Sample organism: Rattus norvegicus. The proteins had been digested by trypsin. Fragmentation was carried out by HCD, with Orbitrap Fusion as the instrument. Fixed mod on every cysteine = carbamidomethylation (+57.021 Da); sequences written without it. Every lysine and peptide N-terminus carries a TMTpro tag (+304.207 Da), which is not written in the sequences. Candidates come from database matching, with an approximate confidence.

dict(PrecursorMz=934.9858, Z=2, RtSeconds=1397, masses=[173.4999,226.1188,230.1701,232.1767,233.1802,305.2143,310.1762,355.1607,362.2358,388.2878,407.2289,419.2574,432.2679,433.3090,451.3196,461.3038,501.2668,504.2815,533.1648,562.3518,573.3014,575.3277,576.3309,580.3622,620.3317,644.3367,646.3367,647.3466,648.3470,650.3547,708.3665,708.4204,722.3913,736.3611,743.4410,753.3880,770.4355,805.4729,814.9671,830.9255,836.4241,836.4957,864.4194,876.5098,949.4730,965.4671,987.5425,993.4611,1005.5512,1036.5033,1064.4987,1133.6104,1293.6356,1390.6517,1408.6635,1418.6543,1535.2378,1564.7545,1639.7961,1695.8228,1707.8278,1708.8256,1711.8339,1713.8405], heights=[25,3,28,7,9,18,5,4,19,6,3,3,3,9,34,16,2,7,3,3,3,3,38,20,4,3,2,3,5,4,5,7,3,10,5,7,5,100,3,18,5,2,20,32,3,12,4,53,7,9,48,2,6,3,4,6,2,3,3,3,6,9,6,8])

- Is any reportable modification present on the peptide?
  Nope.

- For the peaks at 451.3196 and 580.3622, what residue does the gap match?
  Taking the difference yields 129.0426, in agreement with glutamate (E), residue mass 129.0426.

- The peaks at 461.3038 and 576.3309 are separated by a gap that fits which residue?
  A difference of 115.0271 is observed; it matches aspartate (D), residue mass 115.0269.

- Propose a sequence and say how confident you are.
  GVDCQEAPQEK - 0.99

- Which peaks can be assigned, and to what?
  226.1188 [internal-PQ], 305.2143 [tag ion], 355.1607 [internal-PQE], 362.2358 [b1], 433.3090 [a2], 451.3196 [y1], 461.3038 [b2], 533.1648 [internal-DCQE], 562.3518 [y2-H2O], 576.3309 [b3], 580.3622 [y2], 708.3665 [a4], 708.4204 [y3], 736.3611 [b4], 805.4729 [y4], 836.4241 [a5], 864.4194 [b5], 876.5098 [y5], 965.4671 [a6], 987.5425 [y6-H2O], 993.4611 [b6], 1005.5512 [y6], 1036.5033 [a7], 1064.4987 [b7], 1133.6104 [y7], 1293.6356 [y8], 1390.6517 [y9-H2O], 1408.6635 [y9], 1418.6543 [b10]

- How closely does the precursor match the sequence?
  The error is -1.3 ppm, given a calculated m/z of 934.9870.

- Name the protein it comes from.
  Transcriptional regulator ATRX (Atrx, A0A8I6GFB1), residues 594 to 604.

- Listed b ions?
  b1, b2, b3, b4, b5, b6, b7 and b10.

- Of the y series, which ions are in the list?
  y1, y2, y3, y4, y5, y6, y7, y8 and y9.